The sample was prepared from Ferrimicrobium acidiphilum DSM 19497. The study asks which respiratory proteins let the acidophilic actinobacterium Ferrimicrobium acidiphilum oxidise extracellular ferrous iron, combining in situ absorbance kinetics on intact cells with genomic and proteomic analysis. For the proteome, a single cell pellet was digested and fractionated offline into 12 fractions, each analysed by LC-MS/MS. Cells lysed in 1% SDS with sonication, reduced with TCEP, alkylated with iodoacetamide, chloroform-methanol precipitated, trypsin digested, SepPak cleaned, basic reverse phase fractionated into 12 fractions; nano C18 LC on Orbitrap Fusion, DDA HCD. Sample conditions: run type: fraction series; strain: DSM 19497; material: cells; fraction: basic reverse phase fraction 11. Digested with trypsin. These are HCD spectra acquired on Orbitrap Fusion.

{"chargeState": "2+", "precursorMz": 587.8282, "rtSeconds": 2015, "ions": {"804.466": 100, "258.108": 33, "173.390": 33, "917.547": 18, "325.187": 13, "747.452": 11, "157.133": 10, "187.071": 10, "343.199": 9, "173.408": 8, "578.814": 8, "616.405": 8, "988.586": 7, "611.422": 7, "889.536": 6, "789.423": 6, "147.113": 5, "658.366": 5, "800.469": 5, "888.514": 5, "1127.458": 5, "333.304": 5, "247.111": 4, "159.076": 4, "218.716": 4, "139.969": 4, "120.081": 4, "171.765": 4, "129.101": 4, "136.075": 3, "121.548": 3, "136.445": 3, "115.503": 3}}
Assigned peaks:
mz,ion
147.11,y1
616.41,y6
804.47,y8
917.55,y9
988.59,y10
187.07,b2
258.11,b3
129.10,y1-H2O
159.08,a2
Sequences that fit:
1. ADAIGMSGLLVK (99%)
Calculated mass: 1173.6427 Da
Explained intensity: 53%
Bond coverage: 5 of 11
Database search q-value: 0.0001
From protein: Methionine synthase (metH, A0A0D8FYZ1)
Position in protein: 771-782
Order not shown by the fragments: A1-D2, G5-M6, S7-V11